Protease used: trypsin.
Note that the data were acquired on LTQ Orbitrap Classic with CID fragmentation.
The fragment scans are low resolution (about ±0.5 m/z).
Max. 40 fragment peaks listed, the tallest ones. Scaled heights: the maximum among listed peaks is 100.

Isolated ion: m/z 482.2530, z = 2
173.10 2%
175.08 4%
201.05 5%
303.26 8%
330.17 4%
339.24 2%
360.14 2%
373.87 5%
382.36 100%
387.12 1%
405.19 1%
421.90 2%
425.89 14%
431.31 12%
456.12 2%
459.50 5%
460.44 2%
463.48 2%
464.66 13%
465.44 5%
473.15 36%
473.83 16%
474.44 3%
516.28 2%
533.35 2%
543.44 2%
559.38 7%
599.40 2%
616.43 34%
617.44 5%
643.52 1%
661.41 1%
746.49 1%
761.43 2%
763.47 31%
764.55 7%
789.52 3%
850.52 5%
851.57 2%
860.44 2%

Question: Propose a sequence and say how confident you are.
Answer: LSFGQQQR (very strong, 99%)

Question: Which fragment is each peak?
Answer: 173.10 [a2], 175.08 [y1], 303.26 [y2], 330.17 [b3-H2O], 382.36 [y6^2], 425.89 [y7^2], 431.31 [y3], 473.15 [p-H2O^2], 516.28 [b5-NH3], 533.35 [b5], 559.38 [y4], 616.43 [y5], 617.44 [y5 M+1], 661.41 [b6], 761.43 [a7], 763.47 [y6], 764.55 [y6 M+1], 789.52 [b7], 850.52 [y7], 851.57 [y7 M+1]

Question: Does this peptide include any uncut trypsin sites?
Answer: No, none.

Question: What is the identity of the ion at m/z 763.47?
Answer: mz=763.47; ion=y6; description=the last 6 residues (FGQQQR), charge 1+

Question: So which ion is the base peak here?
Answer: The ion observed at m/z 382.36 is y6^2. It represents the last 6 residues (FGQQQR), charge 2+.

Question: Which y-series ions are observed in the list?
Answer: y1, y2, y3, y4, y5, y6 and y7.